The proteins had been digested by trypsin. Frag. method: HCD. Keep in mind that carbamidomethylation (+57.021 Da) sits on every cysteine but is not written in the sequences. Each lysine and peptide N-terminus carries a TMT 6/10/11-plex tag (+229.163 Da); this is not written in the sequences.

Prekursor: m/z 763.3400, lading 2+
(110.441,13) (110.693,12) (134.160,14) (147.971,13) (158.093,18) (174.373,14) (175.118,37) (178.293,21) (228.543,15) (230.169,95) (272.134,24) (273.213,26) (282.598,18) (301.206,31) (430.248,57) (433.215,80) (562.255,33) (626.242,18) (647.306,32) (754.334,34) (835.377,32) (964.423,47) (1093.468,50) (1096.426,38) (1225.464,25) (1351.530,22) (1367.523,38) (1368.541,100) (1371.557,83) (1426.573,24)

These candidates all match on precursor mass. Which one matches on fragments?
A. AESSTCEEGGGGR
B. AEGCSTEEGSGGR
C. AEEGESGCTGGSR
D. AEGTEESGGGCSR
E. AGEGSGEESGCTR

Best fit: B

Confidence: 99%
Fragment ions: whole tag = 230.17, y5+ = 433.22, b2+ = 430.25, b8+ = 1093.47, b7+ = 964.42, y11+ = 1096.43, y1+ = 175.12, precursor-H2O++ = 754.33, y6+ = 562.26, b4+ = 647.31, b6+ = 835.38, b1+ = 301.21, a1+ = 273.21, y12+ = 1225.46, y3-NH3+ = 272.13, y1-NH3+ = 158.09